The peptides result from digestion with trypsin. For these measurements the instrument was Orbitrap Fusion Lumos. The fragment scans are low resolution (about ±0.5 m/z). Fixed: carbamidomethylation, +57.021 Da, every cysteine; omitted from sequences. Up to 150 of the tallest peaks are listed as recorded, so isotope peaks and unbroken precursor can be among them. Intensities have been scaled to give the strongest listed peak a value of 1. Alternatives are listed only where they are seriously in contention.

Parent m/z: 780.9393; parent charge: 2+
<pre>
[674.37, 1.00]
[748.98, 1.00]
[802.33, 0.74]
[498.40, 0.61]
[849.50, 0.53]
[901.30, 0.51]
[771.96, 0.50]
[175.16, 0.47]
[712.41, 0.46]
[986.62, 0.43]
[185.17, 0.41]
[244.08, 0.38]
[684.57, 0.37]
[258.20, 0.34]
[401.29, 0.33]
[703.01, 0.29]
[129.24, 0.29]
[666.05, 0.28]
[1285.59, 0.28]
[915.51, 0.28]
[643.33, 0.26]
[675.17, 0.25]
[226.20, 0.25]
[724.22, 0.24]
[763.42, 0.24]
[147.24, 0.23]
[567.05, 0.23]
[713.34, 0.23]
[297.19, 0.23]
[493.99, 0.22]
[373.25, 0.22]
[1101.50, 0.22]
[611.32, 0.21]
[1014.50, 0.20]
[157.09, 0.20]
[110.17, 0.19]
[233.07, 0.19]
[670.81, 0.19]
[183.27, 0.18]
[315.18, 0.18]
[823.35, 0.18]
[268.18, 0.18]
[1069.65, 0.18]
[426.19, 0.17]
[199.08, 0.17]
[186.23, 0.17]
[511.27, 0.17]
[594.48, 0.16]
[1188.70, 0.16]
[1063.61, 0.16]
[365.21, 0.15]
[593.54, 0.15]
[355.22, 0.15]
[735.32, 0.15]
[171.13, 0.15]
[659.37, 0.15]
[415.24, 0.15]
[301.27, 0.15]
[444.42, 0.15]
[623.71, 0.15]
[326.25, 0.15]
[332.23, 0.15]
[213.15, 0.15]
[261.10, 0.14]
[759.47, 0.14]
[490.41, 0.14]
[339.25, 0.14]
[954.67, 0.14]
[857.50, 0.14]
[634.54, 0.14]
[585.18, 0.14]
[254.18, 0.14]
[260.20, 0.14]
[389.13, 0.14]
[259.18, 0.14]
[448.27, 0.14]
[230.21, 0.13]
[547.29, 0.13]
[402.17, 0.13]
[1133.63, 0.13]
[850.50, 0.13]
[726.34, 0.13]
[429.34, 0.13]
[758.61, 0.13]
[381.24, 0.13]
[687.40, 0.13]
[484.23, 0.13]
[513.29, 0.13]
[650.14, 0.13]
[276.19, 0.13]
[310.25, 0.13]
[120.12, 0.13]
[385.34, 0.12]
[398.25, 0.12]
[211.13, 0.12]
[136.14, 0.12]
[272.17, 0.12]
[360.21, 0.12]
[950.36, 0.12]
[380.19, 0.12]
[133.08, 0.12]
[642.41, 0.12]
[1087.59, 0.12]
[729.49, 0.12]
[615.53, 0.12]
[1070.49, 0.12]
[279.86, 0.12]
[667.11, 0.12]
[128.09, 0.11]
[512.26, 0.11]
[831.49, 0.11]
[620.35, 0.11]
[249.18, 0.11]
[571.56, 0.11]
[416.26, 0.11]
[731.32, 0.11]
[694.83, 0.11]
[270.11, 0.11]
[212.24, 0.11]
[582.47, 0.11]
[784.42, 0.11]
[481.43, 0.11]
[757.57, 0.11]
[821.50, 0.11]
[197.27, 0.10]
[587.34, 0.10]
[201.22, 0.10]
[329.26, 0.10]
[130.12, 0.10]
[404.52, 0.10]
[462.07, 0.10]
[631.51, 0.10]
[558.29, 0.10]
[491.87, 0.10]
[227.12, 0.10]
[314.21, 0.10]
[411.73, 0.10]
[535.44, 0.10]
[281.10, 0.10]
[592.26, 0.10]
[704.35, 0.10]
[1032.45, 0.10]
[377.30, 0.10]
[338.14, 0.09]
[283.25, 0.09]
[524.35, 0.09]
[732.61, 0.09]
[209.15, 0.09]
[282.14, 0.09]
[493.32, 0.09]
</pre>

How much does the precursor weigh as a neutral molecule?
It is 1559.864 Da, since (m/z − 1.00728) × 2 gives that value.

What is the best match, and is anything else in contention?
LVCTTHHTIPLLR
Confidence in the match: 0.99

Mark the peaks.
Imm-H = 110.17, y1 = 175.16, a2 = 185.17, b2 = 213.15, b3-H2O = 355.22, b3 = 373.25, y3 = 401.29, y4 = 498.40, a5 = 547.29, y6 or b6 = 712.41, precursor-H2O++ = 771.96, y7 = 849.50, y7 M+1 = 850.50, y8 = 986.62, b9 = 1063.61, y9 = 1087.59, y10 = 1188.70

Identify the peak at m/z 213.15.
You are looking at b2 at m/z 213.15, which corresponds to the first 2 residues (LV), charge 1+.

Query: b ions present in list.
b2, b3 and b9.